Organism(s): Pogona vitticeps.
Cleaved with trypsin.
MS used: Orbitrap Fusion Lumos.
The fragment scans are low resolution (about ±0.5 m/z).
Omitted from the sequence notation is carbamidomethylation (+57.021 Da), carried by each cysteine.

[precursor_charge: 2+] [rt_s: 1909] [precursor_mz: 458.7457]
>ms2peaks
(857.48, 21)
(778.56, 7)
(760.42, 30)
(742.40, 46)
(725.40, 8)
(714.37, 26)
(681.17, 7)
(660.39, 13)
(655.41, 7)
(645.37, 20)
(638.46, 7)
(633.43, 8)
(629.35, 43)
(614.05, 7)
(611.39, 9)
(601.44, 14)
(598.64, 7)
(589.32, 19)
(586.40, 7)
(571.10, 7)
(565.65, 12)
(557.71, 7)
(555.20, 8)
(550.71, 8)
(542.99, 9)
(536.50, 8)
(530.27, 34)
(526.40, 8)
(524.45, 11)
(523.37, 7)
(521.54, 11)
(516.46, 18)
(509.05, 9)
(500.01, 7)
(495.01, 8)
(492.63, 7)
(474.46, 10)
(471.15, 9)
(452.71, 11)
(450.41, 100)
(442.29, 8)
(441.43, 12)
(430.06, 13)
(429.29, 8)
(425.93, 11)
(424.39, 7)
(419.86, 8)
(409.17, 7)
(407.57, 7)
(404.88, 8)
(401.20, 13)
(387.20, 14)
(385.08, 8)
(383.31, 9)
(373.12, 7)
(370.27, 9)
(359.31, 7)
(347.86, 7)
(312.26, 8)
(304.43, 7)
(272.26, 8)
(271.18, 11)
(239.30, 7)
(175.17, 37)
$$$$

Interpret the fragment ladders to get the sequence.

The precursor has m/z 458.7457 and charge 2+, which gives a neutral mass of 915.477 Da.

y ions read from the C-terminal end; the starting point is water plus a proton (19.018):
y1 175.17: +156.15 = R
y3 387.20: +212.03 = tentatively D + P, or L/I + V, order unknown
y4 516.46: +129.26 = E
y5 645.37: +128.91 = E
y6 760.42: +115.05 = D
From the last y ion up to MH+: 156.06 = R

b ladder (N-terminus first), start = proton (1.007):
b ion 401.20: +400.19 = a gap of unknown composition
b ion 530.27: +129.07 = E
b ion 629.35: +99.08 = V
b ion 742.40: +113.05 = L/I
Going from the last b ion to the whole peptide (MH+ minus water): 156.07 = R

RDEEVLR is the matched peptide, and its calculated mass is 915.477 Da. The mass differences alone cannot distinguish L from I.

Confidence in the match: 98%
Annotated peaks: 175.17: y1; 271.18: y2-NH3; 370.27: y3-NH3; 373.12: a3; 387.20: y3; 401.20: b3; 516.46: y4; 530.27: b4; 611.39: b5-H2O; 629.35: b5; 645.37: y5; 714.37: a6; 725.40: b6-NH3; 742.40: b6; 760.42: y6